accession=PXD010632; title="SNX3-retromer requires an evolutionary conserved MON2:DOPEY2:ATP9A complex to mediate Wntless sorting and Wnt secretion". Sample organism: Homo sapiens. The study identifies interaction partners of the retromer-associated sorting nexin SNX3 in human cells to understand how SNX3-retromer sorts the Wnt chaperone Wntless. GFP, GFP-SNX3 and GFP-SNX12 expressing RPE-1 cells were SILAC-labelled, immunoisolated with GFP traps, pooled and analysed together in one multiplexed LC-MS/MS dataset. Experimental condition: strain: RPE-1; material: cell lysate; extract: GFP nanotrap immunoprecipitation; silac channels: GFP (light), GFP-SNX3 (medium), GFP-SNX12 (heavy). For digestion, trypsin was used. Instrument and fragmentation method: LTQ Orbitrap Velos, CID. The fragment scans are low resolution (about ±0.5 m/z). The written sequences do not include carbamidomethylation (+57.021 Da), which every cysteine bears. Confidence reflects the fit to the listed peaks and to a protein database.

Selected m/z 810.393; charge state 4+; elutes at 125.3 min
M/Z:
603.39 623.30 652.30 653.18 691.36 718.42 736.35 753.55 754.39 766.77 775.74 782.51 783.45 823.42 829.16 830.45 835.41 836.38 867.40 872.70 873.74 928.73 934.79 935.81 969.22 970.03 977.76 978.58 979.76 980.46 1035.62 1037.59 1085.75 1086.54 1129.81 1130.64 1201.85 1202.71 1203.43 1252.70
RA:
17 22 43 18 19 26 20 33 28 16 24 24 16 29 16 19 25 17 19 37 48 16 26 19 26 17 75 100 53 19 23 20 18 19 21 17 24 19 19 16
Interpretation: SSFDWLTGSSTDPLVDHTSPSSDSLLFAHK[Label:2H(4)] [probable]
Mods: a SILAC label on K30 | Share of listed intensity explained: 32% | Bond coverage: 8 of 29 | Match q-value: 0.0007 | From protein: DNA-dependent protein kinase catalytic subunit (PRKDC, P78527) | Precursor neutral mass: 3237.543 Da
Ion assignments: 603.39 y11^2+ | 623.30 b5 | 736.35 b6 | 753.55 y21^3+ | 823.42 y15^2+ | 835.41 y24^3+ | 872.70 y16^2+ or y25^3+ | 977.76 y18^2+ | 1035.62 y19^2+ | 1086.54 y20^2+ | 1129.81 y21^2+ | 1201.85 y23^2+ or b23-H2O^2+